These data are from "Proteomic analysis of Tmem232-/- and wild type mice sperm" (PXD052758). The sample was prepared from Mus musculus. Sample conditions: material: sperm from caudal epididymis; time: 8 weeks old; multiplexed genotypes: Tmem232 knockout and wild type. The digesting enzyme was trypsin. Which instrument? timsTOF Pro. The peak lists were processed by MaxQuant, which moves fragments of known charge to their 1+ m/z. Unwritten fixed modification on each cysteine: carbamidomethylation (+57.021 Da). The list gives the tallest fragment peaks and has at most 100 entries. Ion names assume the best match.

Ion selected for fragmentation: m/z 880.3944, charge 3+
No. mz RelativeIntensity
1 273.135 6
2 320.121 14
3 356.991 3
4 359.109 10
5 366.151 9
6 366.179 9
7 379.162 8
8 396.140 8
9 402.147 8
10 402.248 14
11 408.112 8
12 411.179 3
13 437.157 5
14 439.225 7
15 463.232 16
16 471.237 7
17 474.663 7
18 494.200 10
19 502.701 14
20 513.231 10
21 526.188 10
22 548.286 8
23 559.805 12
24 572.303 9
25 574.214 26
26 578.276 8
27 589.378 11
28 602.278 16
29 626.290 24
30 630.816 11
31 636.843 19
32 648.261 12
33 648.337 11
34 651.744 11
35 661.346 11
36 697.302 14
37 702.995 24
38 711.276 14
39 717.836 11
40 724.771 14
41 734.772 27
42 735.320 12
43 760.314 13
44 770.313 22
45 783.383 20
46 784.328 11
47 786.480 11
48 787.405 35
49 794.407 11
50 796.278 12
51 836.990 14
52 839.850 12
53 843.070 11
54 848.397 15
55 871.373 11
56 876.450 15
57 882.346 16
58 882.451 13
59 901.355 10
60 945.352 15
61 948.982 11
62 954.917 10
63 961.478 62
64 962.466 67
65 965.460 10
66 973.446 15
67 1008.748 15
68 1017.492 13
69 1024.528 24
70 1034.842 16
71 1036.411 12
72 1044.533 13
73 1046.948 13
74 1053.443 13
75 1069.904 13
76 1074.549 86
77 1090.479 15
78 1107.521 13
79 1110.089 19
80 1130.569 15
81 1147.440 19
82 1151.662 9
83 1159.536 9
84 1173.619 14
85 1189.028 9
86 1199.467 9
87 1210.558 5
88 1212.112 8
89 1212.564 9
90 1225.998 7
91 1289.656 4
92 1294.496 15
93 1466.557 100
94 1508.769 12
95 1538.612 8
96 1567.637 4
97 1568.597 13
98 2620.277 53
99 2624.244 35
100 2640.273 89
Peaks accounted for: 402.248: y3, 787.405: y6, 961.478: y8, 1074.549: y9, 1173.619: y10, 901.355: b8, 1147.440: b10, 574.214: b10++, 1294.496: b11, 1466.557: b13, 839.850: b15++, 724.771: b13-H2O++, 320.121: internal-DFG
Proposed peptides:
1. VSAFHEDDMDFGDVISSQQEINR (fairly high)
Modified residues: none
Calculated monoisotopic mass: 2638.1606 Da
Error: +0.3 ppm
Backbone bonds with an ion: 8 of 22
Organism: Mus musculus
Measured neutral mass: 2638.161 Da
Order taken from the database: V1-D8, M9-D10, G12-D13, Q18-E20, I21-R23